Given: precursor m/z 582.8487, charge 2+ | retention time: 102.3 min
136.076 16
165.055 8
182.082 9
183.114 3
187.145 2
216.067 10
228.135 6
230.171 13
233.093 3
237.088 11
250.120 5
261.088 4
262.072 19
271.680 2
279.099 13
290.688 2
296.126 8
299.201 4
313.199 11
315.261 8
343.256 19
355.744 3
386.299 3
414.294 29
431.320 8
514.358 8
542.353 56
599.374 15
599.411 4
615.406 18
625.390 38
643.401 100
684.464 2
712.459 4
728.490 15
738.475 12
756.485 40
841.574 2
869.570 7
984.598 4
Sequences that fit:
- (tmt)-LAQTIINY (prob. 99%)
Mods: a TMT 6/10/11-plex tag on the N-terminus | Chemical formula: C51[13C]4H90N11[15N]O15 | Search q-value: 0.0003 | From protein: Putative aminopeptidase (Dhaf_2391, B8FTI6) | Protein positions: 9-16 | Neutral mass: 1163.683 Da
Fragment ions: imm. Y at 136.076, y1 at 182.082, int. IN at 228.135, tag ion at 230.171, y2-NH3 at 279.099, y2 at 296.126, a1 at 315.261, b1 at 343.256, a2 at 386.299, b2 at 414.294, a3 at 514.358, b3 at 542.353, a4 at 615.406, b4-H2O at 625.390, b4 at 643.401, a5 at 728.490, b5-H2O at 738.475, b5 at 756.485, a6 at 841.574, b6 at 869.570

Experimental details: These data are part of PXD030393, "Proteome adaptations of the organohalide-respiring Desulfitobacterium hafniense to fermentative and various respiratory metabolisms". Source organism: Desulfitobacterium hafniense DCB-2. The sample: strain: DCB-2; material: cells; extract: OFF-Gel peptide fraction; fraction: 06. The sample was digested using trypsin. Peptides were fragmented with HCD and the spectra were recorded on Orbitrap Fusion Lumos.